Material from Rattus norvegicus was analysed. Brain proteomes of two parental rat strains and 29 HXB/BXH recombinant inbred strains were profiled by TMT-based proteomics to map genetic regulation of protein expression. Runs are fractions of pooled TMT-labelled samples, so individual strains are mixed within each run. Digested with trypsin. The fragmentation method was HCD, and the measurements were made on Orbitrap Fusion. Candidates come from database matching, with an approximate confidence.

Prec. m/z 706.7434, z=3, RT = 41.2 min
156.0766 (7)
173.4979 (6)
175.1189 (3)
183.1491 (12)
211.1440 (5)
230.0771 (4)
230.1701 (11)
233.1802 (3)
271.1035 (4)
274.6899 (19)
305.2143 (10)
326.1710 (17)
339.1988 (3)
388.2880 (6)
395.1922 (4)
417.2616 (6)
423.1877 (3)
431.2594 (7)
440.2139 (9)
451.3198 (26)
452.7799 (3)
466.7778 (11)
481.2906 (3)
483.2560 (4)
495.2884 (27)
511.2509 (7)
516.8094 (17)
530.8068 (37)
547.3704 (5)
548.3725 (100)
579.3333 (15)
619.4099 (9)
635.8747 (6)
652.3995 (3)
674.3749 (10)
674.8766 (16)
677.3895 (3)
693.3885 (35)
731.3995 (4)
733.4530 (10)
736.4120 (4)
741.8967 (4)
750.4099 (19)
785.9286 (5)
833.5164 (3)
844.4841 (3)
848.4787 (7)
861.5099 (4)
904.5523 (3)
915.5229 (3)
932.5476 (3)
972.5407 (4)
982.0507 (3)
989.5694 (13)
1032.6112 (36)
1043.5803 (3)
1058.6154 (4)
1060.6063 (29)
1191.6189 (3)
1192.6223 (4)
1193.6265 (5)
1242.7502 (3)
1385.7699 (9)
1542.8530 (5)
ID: [+304.2071]-RSEALAGAPLDNAPK[+304.2071]
Reliability: near certain, 99%
Chemical formula: C80[13C]14H158N22[15N]4O28
Error: -0.3 ppm
Backbone bonds with an ion: 11 of 14
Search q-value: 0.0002
Residues whose order the peaks leave open: R1-E3, A4-L5
Peak labels:
internal PL-CO	183.1491
internal PL	211.1440
internal DN	230.0771
y2^2	274.6899
intact tag	305.2143
internal PLD	326.1710
b3^2	339.1988
b5^2	431.2594
internal PLDN	440.2139
y1	451.3198
b6^2	466.7778
y6^2	481.2906
b7^2	495.2884
internal PLDNA	511.2509
b8^2	530.8068
y2	548.3725
b9^2	579.3333
y3	619.4099
b10^2	635.8747
b3	677.3895
b11^2	693.3885
b4-NH3	731.3995
y4	733.4530
b12-NH3^2	741.8967
b12^2	750.4099
b13^2	785.9286
a5	833.5164
b5-NH3	844.4841
y5	848.4787
b5	861.5099
a6	904.5523
b6-NH3	915.5229
b6	932.5476
b7-NH3	972.5407
b7	989.5694
a8	1032.6112
b8-NH3	1043.5803
y7	1058.6154
b8	1060.6063
b11	1385.7699